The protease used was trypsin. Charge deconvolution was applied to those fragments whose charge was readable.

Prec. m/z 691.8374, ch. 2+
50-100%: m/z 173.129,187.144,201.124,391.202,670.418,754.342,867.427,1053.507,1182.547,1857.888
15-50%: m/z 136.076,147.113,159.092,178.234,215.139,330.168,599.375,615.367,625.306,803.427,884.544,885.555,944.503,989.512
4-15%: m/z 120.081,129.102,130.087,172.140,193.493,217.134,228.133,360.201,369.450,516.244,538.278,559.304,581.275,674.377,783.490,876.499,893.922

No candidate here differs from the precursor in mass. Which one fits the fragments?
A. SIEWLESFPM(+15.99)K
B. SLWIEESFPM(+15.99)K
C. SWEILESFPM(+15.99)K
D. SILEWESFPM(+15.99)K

Answer A: SIEWLESFPM(+15.99)K. Series b and y, matched ions: 11 for A, 7 for B, 7 for C and 7 for D.

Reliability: 99%
Peak labels: 120.081 immonium F, 129.102 y1-H2O, 130.087 y1-NH3, 147.113 y1, 159.092 immonium W, 173.129 a2, 201.124 b2, 330.168 b3, 391.202 y3, 516.244 b4, 538.278 y4, 625.306 y5, 754.342 y6, 803.427 y7-CH4SO, 867.427 y7, 989.512 y8-CH4SO, 1053.507 y8, 1182.547 y9